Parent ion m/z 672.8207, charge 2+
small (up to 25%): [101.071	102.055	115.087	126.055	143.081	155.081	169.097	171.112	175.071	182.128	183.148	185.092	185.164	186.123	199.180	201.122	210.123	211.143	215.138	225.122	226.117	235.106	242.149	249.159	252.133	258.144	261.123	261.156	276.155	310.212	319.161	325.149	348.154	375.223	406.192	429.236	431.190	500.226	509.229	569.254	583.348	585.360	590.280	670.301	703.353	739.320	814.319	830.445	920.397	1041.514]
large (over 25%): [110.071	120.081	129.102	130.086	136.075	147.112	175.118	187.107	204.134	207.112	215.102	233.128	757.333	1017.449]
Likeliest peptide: DVLPYSTYSN[Deamidated]GK (0.99)
Modifications: deamidation on N10 | Chemical formula: C60H89N13O22 | Intensity explained: 57% | Bond coverage: 10 of 11 | Neutral mass: 1343.627 Da | Residues the ladder does not order: D1-V2
Explained peaks:
- 129.102: y1-H2O
- 130.086: y1-NH3
- 136.075: immonium Y
- 147.112: y1
- 183.148: internal LP-CO
- 186.123: y2-H2O
- 187.107: a2
- 204.134: y2
- 211.143: internal LP
- 215.102: b2
- 233.128: internal PY-CO
- 261.123: internal PY
- 310.212: internal VLP
- 319.161: y3
- 348.154: internal PYS
- 406.192: y4
- 500.226: y9-H2O(2+)
- 509.229: y9(2+)
- 569.254: y5
- 670.301: y6
- 739.320: y7-H2O
- 757.333: y7
- 920.397: y8
- 1017.449: y9

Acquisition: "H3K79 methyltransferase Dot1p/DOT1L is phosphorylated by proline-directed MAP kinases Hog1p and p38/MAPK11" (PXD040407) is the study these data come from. The sample was obtained from Saccharomyces cerevisiae. Experimental condition: material: purified Dot1p protein (gel band). Cleaved with trypsin. The peptides were measured on Q Exactive HF.